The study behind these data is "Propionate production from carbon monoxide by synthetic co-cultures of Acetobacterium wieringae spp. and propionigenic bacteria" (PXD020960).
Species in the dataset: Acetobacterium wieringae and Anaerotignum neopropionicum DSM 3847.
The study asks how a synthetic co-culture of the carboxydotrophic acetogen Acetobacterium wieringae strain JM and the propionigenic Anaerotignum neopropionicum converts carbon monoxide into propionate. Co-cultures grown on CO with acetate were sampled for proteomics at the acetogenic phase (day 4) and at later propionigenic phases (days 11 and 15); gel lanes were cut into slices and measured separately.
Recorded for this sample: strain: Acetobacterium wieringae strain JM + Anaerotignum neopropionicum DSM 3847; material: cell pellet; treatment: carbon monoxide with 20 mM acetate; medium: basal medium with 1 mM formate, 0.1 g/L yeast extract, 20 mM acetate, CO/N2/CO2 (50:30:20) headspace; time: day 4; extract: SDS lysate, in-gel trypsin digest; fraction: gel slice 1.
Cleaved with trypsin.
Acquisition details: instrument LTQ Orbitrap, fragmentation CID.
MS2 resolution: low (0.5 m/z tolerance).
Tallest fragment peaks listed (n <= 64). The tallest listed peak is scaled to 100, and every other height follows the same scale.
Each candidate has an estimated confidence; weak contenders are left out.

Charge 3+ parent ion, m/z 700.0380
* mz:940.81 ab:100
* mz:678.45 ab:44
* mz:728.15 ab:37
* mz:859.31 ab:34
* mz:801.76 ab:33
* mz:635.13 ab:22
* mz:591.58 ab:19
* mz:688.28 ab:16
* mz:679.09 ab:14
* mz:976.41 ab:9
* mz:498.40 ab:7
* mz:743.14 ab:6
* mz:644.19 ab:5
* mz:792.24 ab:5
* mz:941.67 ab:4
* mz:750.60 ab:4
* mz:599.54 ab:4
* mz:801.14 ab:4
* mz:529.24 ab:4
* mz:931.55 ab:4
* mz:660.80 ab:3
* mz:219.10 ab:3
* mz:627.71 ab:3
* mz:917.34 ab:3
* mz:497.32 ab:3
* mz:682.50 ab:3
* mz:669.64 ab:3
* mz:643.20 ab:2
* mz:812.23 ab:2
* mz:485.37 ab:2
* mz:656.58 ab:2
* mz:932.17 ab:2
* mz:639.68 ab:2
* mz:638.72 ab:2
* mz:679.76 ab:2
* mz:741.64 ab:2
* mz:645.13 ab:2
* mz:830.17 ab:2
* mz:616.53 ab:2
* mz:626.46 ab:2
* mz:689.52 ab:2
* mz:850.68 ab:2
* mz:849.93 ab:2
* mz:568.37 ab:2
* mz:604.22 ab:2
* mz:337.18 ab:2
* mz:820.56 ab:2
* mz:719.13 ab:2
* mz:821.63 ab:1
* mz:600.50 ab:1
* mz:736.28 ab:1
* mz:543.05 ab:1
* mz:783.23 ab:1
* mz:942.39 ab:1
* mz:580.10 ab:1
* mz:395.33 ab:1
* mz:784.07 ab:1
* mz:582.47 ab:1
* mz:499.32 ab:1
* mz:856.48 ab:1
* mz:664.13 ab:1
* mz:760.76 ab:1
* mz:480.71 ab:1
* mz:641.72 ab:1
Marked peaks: {"y4": 498.40, "y5 +T": 599.54, "y8²⁺ +RLT": 485.37, "y10²⁺ +PD": 591.58, "y11²⁺ +S": 635.13, "y12²⁺ +S": 678.45, "y13²⁺ +V": 728.15, "y14²⁺ +F": 801.76, "y15²⁺ +D": 859.31, "y16²⁺ +Y": 940.81, "y17²⁺ +A": 976.41, "b2 +FA": 219.10, "b4 +YD": 497.32, "b5 +F": 644.19, "b6 +V": 743.14, "b8 +SS": 917.34, "b11²⁺ +PDR": 643.20, "b13²⁺ +LT": 750.60, "y6-H2O": 682.50, "y4 13C": 499.32, "y5 13C": 600.50, "b5 13C": 645.13}
Sequences that fit:
  FAYDFVSSPDRLTTPLIR - very strong
PTMs: none
Formula: C97H148N24O28
Calculated mass: 2097.0895 Da
Intensity explained: 76%
Bonds covered: 12 of 17
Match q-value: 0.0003
From protein: Formate dehydrogenase subunit alpha (fdhF, A0A1F2PKE7)
Protein positions: 264-281
Organism: Acetobacterium wieringae
Observed mass: 2097.092 Da
Residues the ladder does not order: P9-D10, L12-T13, P15-R18